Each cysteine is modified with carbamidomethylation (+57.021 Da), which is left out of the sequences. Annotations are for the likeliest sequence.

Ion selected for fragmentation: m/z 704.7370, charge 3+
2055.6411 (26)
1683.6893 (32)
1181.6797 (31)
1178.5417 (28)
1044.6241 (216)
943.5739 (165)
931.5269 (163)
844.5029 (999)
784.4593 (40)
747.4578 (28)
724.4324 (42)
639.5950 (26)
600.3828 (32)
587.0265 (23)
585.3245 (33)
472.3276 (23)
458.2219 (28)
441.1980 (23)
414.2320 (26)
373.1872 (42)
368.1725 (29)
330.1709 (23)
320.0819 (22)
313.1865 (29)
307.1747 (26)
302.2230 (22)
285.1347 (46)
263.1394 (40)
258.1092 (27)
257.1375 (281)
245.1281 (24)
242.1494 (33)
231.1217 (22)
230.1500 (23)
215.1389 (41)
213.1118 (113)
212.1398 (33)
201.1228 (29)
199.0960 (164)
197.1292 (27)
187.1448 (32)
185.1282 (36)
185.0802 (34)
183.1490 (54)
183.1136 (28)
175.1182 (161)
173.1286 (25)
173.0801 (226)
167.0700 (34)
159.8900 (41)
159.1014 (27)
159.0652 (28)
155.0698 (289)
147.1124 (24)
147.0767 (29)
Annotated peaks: 844.50 is y(7), 1044.62 is y(9), 943.57 is y(8), 931.53 is b(8), 175.12 is y(1), 285.13 is internal FH, 373.19 is internal PFQ, 215.14 is internal TL, 784.46 is b(7), 185.13 is internal AL, 242.15 is internal LQ, 212.14 is b(2)-18, 585.32 is b(10)(2+), 187.14 is internal TL-28, 600.38 is y(5), 1181.68 is y(10), 201.12 is internal TV, 313.19 is internal LQA, 747.46 is y(6), 183.11 is internal TV-18, 197.13 is internal VP, 173.13 is internal TV-28, 245.13 is internal PF, 472.33 is y(4), 230.15 is b(2)
Top candidate: KTLQALEFHTVPFQLLAR
Assignment confidence: firm
Modified residues: none | Formula: C99H158N26O25 | Calculated monoisotopic mass: 2111.1891 Da | Error: +0.0 ppm | Intensity explained: 56% | Backbone bonds with an ion: 10 of 17 | Protein: Galectin-3-binding protein (LGALS3BP, Q08380) | Protein's organism: Homo sapiens | Observed mass: 2111.189 Da | Order not fixed by the main ion series: K1-T2, L3-E7, L15-A17

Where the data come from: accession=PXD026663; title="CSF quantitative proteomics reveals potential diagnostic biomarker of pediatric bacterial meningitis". Sample organism: Homo sapiens. The sample: material: cerebrospinal fluid. Proteolysis was carried out with trypsin. Note that the instrument was Q Exactive. Where isotope peaks gave a fragment's charge, it was converted to its singly charged m/z.